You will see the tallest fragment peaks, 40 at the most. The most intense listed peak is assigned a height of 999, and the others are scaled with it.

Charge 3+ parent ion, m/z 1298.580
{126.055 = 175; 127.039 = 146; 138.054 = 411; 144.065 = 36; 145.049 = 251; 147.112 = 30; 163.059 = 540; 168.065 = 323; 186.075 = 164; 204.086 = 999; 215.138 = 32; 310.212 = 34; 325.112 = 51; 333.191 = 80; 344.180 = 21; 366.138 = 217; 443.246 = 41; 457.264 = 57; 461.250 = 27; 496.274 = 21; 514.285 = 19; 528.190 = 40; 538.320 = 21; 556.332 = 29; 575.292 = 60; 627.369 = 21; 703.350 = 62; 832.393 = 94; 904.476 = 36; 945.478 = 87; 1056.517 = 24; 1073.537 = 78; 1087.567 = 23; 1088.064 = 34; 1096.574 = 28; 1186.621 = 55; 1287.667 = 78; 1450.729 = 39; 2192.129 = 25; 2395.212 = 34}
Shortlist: no peptide assigned

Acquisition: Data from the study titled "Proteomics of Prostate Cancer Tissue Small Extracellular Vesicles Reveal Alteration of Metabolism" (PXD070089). The specimen is from Mus musculus. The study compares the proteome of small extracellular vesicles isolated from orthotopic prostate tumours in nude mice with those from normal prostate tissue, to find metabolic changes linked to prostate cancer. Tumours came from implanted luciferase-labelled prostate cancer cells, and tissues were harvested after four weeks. Sample details: material: prostate tissue small extracellular vesicles; extract: ultracentrifugation with iodixanol density cushion. The proteins were cleaved with trypsin. MS/MS on Q Exactive HF, fragmentation by HCD.